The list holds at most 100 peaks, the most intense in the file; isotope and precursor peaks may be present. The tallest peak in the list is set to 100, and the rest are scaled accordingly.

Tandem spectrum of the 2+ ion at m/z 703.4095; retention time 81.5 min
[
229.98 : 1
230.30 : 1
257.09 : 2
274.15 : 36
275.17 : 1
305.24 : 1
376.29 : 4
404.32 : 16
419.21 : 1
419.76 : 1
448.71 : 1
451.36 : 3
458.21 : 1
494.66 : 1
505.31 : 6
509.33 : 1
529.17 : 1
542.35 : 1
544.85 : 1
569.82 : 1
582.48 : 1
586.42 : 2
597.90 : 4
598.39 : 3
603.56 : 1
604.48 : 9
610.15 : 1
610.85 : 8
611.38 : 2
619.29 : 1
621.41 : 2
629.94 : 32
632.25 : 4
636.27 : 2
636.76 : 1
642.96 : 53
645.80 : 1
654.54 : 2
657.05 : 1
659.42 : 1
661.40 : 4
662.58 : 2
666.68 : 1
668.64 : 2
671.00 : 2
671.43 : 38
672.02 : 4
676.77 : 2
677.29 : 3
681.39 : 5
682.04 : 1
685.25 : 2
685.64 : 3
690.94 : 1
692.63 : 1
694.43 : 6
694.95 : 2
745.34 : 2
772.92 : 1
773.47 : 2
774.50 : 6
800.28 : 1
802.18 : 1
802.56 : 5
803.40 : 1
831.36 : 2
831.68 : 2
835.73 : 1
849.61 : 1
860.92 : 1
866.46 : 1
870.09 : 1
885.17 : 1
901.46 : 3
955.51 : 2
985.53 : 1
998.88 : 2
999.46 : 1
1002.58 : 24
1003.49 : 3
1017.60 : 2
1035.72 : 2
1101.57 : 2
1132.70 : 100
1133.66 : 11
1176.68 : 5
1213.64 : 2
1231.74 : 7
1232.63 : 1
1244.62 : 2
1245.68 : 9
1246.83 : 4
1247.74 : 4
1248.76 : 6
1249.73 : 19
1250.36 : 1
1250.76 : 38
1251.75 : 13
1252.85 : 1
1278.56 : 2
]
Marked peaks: y2 = 274.15 | a1 = 376.29 | b1 = 404.32 | y8²⁺ = 451.36 | b2 = 505.31 | b3 = 604.48 | y5 = 632.25 | b4 = 661.40 | b4 M+1 = 662.58 | prec-H2O²⁺ = 694.43 | y6 = 745.34 | b5 = 774.50 | y7 = 802.56 | y7 M+1 = 803.40 | b6 = 831.68 | y8 = 901.46 | y9 = 1002.58 | y9 M+1 = 1003.49 | b7 = 1017.60 | b8 = 1132.70 | b8 M+1 = 1133.66 | b9 = 1231.74 | b9 M+1 = 1232.63
Suggested sequence: [+304.2071]-VTVGLGWDVR - very high, 99%
PTMs: a TMTpro tag on the N-terminus
Chemical formula: C58[13C]7H105N15[15N]2O17
Calculated mass: 1404.8050 Da
Precursor error: -0.4 ppm
Backbone bonds with an ion: 9 of 9
Neutral mass: 1404.804 Da
Order not shown by the fragments: none

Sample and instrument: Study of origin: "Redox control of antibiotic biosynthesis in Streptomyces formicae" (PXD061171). The sample was sourced from Streptomyces formicae. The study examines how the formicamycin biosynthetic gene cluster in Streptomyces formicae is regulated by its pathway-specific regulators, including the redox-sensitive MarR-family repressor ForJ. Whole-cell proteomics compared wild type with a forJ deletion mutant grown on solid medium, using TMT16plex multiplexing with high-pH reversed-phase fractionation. Conditions of this sample: material: whole-cell biomass; medium: SFM agar; time: 5 days growth. Digest: trypsin. The spectra come from Orbitrap Eclipse, and fragmentation was by CID. Low-resolution MS/MS; allow 0.5 m/z on fragment masses.